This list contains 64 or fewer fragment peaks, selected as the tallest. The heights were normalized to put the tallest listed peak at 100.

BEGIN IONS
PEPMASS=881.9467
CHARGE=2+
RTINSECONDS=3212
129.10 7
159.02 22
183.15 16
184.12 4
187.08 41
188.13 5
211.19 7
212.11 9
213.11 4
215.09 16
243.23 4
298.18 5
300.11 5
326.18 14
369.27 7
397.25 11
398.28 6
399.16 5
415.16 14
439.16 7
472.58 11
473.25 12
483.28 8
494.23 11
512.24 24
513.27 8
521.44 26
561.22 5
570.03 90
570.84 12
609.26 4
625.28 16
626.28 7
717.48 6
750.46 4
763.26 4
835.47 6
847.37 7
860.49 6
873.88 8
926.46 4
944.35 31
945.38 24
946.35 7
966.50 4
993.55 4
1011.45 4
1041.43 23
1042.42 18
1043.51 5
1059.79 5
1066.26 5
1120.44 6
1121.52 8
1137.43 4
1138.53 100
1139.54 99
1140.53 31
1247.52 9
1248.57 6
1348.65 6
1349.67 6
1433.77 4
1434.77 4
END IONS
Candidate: SVIDPIPPPPGDSDSAAK (confidence 99%)
Formula: C77H123N19O28; Mass error: +0.2 ppm; Bonds covered: 9 of 17; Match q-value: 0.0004; Order not shown by the fragments: S1-V2, G11-K18
Labelled peaks: {"y8": 750.46, "y9": 847.37, "y10": 944.35, "y10^2": 472.58, "y11": 1041.43, "y11^2": 521.44, "y12": 1138.53, "y12^2": 570.03, "y14": 1348.65, "b2": 187.08, "b3": 300.11, "b4": 415.16, "b5": 512.24, "b6": 625.28, "y1-18": 129.10, "y6-17": 561.22, "y10-18": 926.46, "y12-18": 1120.44, "y12-17": 1121.52, "b4-18": 397.25, "b5-18": 494.23, "a2": 159.02, "p-17^2": 873.88, "b5 isotope": 513.27, "y10 isotope": 945.38, "y11 isotope": 1042.42, "y14 isotope": 1349.67}

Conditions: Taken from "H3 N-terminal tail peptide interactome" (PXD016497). The sample material stems from Xenopus laevis. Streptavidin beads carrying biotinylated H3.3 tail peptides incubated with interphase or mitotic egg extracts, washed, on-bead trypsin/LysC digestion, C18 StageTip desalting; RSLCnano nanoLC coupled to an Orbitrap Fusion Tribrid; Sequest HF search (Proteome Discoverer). Protein digestion was performed with trypsin. Fragmentation | HCD. MS2 resolution: low (0.5 m/z tolerance).